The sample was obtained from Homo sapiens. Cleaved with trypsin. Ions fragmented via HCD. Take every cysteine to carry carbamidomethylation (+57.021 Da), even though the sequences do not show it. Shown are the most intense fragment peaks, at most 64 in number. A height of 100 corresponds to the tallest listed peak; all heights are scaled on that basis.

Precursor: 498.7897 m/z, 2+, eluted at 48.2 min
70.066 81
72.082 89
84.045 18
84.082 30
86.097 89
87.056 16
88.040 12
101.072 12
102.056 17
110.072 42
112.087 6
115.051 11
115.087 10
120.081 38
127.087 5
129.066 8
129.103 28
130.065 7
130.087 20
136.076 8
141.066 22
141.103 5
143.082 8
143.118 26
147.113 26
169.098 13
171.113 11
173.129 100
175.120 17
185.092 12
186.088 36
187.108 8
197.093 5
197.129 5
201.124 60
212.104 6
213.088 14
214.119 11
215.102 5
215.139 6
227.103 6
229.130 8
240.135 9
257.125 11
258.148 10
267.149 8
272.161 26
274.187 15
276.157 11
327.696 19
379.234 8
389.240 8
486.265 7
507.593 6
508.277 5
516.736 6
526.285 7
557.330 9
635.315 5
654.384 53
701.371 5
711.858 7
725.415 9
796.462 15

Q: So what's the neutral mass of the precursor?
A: Computed: 995.565 Da. Method: (m/z − 1.00728) × 2.

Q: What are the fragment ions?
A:
* 70.066 = immonium P
* 84.045 = immonium E-H2O
* 84.082 = immonium K-NH3
* 86.097 = immonium L/I
* 102.056 = immonium E
* 115.087 = int. AA-CO
* 129.103 = y1-H2O
* 130.087 = y1-NH3
* 141.103 = int. AP-CO
* 143.082 = int. AA
* 147.113 = y1
* 169.098 = int. AP
* 173.129 = a2
* 201.124 = b2
* 240.135 = int. AAP
* 258.148 = y2-H2O
* 272.161 = b3
* 276.157 = y2
* 327.696 = y6^2
* 379.234 = int. PPAL
* 389.240 = y3
* 508.277 = int. PPALE
* 557.330 = y5
* 654.384 = y6
* 725.415 = y7
* 796.462 = y8

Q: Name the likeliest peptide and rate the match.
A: SLAAPPALEK
Estimated confidence: 99%

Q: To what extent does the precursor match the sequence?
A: Theoretical m/z 498.7898; mass error -0.3 ppm.

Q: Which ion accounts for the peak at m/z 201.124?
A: You are looking at b2 at m/z 201.124, which corresponds to the first 2 residues (SL), charge 1+.

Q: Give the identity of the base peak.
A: m/z 173.129: a2, the first 2 residues (SL), charge 1+, minus CO.

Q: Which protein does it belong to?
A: Pleckstrin homology domain-containing family A member 2 (PLEKHA2, Q9HB19), residues 131 to 140.